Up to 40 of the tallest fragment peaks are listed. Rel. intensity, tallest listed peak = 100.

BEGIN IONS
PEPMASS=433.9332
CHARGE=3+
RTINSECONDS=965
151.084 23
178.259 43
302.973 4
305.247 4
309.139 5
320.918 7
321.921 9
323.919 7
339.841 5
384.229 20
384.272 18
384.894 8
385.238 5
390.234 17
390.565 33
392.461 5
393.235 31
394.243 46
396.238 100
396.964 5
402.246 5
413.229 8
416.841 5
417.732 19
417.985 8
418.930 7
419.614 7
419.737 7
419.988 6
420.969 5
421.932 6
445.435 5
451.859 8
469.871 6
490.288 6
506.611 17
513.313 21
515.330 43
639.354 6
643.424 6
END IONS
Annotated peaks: b7-H2O(2+) at 384.229; b3 at 384.272; y7-H2O(2+) at 385.238; b7(2+) at 393.235; y7(2+) at 394.243; y3 at 402.246; b4 at 513.313; y4 at 515.330; b6-H2O at 639.354; y5 at 643.424
Rank 1: RVKEGSKIRNL
Certainty: near certain, 99%
Runners-up: none in contention
Modifications: none
Elemental formula: C55H102N20O16
Calculated mass: 1298.7783 Da
Share of listed intensity explained: 34%
From protein: Ribonuclease P protein subunit p25 (RPP25, Q9BUL9)
Location: 39-49
Precursor neutral mass: 1298.778 Da
Order not fixed by the main ion series: R1-K3, G5-S6, R9-L11

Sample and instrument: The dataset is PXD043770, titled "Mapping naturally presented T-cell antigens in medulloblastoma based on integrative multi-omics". The sample comes from Homo sapiens. Sample details: material: brain tumor tissue; clinical group: medulloblastoma; extract: HLA class I immunoprecipitation (W6/32). No protease was added before measurement. MS2 spectra: CID, acquired on Orbitrap Fusion Lumos.